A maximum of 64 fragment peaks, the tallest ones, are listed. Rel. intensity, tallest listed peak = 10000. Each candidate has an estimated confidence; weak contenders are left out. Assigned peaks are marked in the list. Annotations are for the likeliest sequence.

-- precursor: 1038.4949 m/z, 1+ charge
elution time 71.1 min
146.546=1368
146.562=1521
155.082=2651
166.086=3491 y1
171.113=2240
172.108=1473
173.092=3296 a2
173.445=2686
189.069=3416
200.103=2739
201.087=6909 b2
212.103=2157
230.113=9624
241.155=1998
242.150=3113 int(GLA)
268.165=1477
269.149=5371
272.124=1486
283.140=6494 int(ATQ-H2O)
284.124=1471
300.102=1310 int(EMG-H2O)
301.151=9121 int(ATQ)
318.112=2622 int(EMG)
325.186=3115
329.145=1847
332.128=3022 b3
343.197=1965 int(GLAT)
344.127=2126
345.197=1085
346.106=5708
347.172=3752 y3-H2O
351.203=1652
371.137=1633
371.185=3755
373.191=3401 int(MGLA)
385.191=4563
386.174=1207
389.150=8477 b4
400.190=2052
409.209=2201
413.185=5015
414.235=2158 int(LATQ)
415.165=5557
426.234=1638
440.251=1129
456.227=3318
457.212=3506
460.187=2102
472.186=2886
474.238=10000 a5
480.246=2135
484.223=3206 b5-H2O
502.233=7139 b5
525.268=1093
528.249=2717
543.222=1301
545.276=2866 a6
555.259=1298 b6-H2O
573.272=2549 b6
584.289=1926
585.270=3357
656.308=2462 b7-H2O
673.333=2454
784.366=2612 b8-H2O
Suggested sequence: AEMGLATQAF (99%)
Modified residues: none
Theoretical neutral mass: 1037.4852 Da
Protein: Protein transport protein Sec16A (SEC16A, O15027)
Order not fixed by the main ion series: A1-E2, T7-A9

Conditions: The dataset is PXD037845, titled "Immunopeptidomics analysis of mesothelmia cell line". The biological source of the sample is Homo sapiens. Undigested sample; no protease applied. Spectra were acquired on Orbitrap Fusion.